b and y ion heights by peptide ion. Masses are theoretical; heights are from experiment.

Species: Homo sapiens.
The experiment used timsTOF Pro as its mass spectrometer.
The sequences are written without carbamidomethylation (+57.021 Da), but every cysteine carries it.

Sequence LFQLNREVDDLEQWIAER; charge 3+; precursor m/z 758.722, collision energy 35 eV
736.87 <1.00> b12(2+)
488.28 <0.98> y4
674.36 <0.93> y5
375.20 <0.92> y3
615.81 <0.86> b10(2+)
772.45 <0.83> b6
466.24 <0.80> y7(2+)
1007.50 <0.79> y16(2+)
304.16 <0.67> y2
401.71 <0.64> y6(2+)
672.35 <0.63> b11(2+)
502.30 <0.63> b4
1159.57 <0.62> y9
886.93 <0.51> y14(2+)
943.47 <0.49> y15(2+)
950.48 <0.47> b15(2+)
829.91 <0.44> y13(2+)
389.22 <0.43> b3
1343.70 <0.41> b11
337.68 <0.37> y5(2+)
522.78 <0.37> y8(2+)
1044.55 <0.35> y8
261.16 <0.31> b2
800.90 <0.31> b13(2+)
1081.04 <0.30> y17(2+)
1000.56 <0.29> b8
1230.61 <0.28> b10
1274.60 <0.27> y10
901.49 <0.26> b7
1600.80 <0.26> b13
893.94 <0.24> b14(2+)
687.34 <0.23> y11(2+)
931.46 <0.21> y7
802.42 <0.19> y6
616.35 <0.13> b5

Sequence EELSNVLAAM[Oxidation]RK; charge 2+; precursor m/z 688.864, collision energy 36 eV
918.52 <1.00> y8
450.25 <0.93> y3
705.41 <0.74> y6
259.09 <0.72> b2
592.32 <0.71> y5
521.29 <0.53> y4
672.32 <0.51> b6
804.48 <0.45> y7
1005.55 <0.37> y9

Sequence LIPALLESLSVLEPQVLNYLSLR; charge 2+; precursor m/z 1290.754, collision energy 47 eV
1202.69 <1.00> y10
375.24 <0.89> y3
1136.69 <0.68> b11
395.27 <0.63> b4
621.43 <0.61> b6
878.51 <0.54> y7
1444.82 <0.51> y12
1331.73 <0.50> y11
950.59 <0.46> b9
750.48 <0.46> b7
488.32 <0.44> y4
1249.78 <0.42> b12
837.51 <0.41> b8
508.35 <0.39> b5
1378.82 <0.34> b13
765.43 <0.31> y6
651.38 <0.30> y5
977.58 <0.07> y8
1037.62 <0.07> b10